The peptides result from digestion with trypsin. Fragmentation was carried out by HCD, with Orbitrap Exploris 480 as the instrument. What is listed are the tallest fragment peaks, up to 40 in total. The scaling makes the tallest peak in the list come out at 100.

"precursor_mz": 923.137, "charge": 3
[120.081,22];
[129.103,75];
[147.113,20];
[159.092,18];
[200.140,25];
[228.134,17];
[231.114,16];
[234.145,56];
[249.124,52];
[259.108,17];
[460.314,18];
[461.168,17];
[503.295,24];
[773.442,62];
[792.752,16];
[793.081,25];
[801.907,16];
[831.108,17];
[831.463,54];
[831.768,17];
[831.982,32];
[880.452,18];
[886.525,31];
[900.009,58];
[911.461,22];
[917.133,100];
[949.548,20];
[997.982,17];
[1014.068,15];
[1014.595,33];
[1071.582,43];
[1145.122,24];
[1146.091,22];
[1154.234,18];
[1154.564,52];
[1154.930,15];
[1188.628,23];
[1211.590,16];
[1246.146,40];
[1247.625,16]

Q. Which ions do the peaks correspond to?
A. {"917.133": "precursor-H2O^3+", "129.103": "y1-H2O", "773.442": "y7", "900.009": "y17^2+", "234.145": "y2", "249.124": "a2", "1071.582": "y20^2+", "1246.146": "y23^2+", "886.525": "y8", "793.081": "y22^3+ 13C", "1145.122": "y21^2+", "1188.628": "y22^2+", "120.081": "imm(F)", "949.548": "y18^2+", "147.113": "y1", "460.314": "y4", "259.108": "b2-H2O", "997.982": "b18^2+", "228.134": "int GGI", "461.168": "b4-H2O", "792.752": "y22^3+", "1014.068": "y19^2+"}

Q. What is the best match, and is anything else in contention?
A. EFDSFDEVHGLYSGGIKLPTDIISK (prob. 99%)